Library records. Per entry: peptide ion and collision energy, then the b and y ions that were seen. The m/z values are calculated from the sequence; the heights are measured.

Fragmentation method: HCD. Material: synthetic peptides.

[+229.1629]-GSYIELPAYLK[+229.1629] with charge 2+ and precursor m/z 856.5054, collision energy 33
287.192	90	b1
374.224	160	b2
376.276	430	y1
489.360	200	y2
537.287	290	b3
650.371	270	b4
652.423	150	y3
723.460	60	y4
779.414	779	b5
820.513	999	y5
892.498	659	b6
933.597	190	y6
989.551	20	b7
1060.588	90	b8
1062.640	160	y7
1175.724	80	y8
1223.651	70	b9
1336.735	40	b10
1425.819	20	y10

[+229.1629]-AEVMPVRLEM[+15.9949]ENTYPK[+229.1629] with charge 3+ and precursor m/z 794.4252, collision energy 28
301.207	172	b1
376.276	138	y1
430.250	276	b2
473.328	999	y2
506.794	69	b7^2
529.318	172	b3
563.336	34	b8^2
627.858	276	b9^2
636.392	207	y3
660.359	207	b4
701.375	34	b10^2
737.440	103	y4
765.896	379	b11^2
822.918	103	b12^2
851.482	207	y5
856.480	34	b6
861.458	138	y12^2
873.442	103	b13^2
926.979	69	y13^2
954.974	241	b14^2
976.513	138	y14^2
980.525	34	y6
1041.034	103	y15^2
1127.560	34	y7

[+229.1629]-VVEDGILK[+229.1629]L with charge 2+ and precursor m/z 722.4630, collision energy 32
329.239	939	b1
428.307	400	b2
489.360	320	y2
557.350	340	b3
558.347	90	y8^2
602.444	320	y3
656.916	989	b8^2
672.377	999	b4
715.528	60	y4
729.398	150	b5
772.549	949	y5
842.482	270	b6
887.576	230	y6
955.566	160	b7
1016.619	280	y7
1115.687	500	y8